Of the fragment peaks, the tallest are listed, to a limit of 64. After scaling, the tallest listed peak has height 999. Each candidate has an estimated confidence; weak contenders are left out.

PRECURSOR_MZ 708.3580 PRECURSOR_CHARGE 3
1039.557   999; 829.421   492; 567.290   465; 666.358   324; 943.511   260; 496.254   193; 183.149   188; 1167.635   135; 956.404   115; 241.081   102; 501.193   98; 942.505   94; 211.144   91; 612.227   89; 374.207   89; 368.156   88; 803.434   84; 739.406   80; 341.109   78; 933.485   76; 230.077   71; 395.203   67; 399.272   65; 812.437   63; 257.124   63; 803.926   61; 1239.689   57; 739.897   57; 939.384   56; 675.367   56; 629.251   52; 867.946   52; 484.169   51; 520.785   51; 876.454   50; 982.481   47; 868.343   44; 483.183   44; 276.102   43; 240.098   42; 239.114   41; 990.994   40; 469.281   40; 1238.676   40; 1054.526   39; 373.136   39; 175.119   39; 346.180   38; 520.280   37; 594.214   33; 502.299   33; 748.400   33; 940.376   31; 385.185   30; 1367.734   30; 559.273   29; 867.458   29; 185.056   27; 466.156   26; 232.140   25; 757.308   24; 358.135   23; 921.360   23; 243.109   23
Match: [Acetyl]-TDNQQQQAKPIYVATYGR [0.99]
Modified residues: acetylation on the N-terminus
Chemical formula: C92H143N27O31
Theoretical neutral mass: 2122.0443 Da
Error: +3.7 ppm
Share of listed intensity explained: 74%
Taxon: Sordaria macrospora
Residues the ladder does not order: T1-N3
Assignments:
175.12 → y(1)
232.14 → y(2)
395.20 → y(3)
496.25 → y(4)
567.29 → y(5)
666.36 → y(6)
829.42 → y(7)
942.51 → y(8)
1039.56 → y(9)
520.28 → y(9)^2
1167.64 → y(10)
1238.68 → y(11)
373.14 → b(3)
501.19 → b(4)
629.25 → b(5)
757.31 → b(6)
956.40 → b(8)
675.37 → y(12)-NH3^2
803.43 → y(14)-NH3^2
867.46 → y(15)-NH3^2
241.08 → b(2)-H2O
483.18 → b(4)-H2O
484.17 → b(4)-NH3
612.23 → b(5)-NH3
868.34 → b(7)-NH3
939.38 → b(8)-NH3
183.15 → int PI-CO
211.14 → int PI
230.08 → int DN
243.11 → int NQ
257.12 → int QQ
358.14 → int DNQ
374.21 → int PIY
385.19 → int QQQ
502.30 → int KPIY
1239.69 → y(11) iso1

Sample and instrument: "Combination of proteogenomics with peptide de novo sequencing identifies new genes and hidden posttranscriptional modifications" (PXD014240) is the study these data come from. Sample origin: Sordaria macrospora. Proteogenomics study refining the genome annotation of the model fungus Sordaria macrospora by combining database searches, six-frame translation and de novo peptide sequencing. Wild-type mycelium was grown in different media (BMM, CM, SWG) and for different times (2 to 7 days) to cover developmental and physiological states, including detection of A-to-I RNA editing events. Sample conditions: strain: R19027 (wild type); genotype: wild type; genome: PRJNA391581; material: mycelium; time: 7 days; medium: BMM liquid medium; method: trypsin digestion, pH 8. Digestion of the proteins employed trypsin.